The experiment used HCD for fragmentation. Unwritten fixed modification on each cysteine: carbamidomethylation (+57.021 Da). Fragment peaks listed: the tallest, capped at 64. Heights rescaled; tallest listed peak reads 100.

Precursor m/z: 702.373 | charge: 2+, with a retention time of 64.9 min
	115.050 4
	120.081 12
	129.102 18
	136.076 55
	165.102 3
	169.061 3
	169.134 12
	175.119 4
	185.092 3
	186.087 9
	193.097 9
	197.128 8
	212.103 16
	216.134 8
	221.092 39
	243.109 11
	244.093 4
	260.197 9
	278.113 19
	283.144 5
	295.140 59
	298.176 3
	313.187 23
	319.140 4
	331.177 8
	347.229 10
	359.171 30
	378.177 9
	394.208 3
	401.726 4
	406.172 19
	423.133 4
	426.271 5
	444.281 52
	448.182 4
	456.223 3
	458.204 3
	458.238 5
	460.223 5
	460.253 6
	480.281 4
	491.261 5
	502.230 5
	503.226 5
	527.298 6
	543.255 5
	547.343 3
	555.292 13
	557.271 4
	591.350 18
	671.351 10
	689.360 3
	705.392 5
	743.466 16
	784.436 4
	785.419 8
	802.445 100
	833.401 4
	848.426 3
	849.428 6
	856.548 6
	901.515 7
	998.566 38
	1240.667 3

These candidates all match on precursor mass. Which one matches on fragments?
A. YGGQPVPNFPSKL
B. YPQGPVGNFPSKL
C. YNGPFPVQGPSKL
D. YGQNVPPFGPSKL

Best fit: A

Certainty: almost certain, 99%
Marked peaks: 115.050 -> int. GG, 120.081 -> F immonium, 136.076 -> Y immonium, 169.134 -> int. PV-CO, 185.092 -> int. PS, 186.087 -> int. GQ, 193.097 -> a(2), 197.128 -> int. PV, 212.103 -> int. PN, 216.134 -> int. SK, 221.092 -> b(2), 243.109 -> int. GGQ, 260.197 -> y(2), 278.113 -> b(3), 313.187 -> int. PSK, 347.229 -> y(3), 359.171 -> int. PNF, 378.177 -> a(4), 401.726 -> y(7)++, 406.172 -> b(4), 426.271 -> y(4)-H2O, 444.281 -> y(4), 456.223 -> int. PNFP, 458.238 -> int. VPNF, 460.253 -> int. FPSK, 503.226 -> b(5), 543.255 -> int. PNFPS, 555.292 -> int. PVPNF, 591.350 -> y(5), 671.351 -> int. PNFPSK, 705.392 -> y(6), 784.436 -> y(7)-H2O, 785.419 -> y(7)-NH3, 802.445 -> y(7), 901.515 -> y(8), 998.566 -> y(9), 1240.667 -> y(12)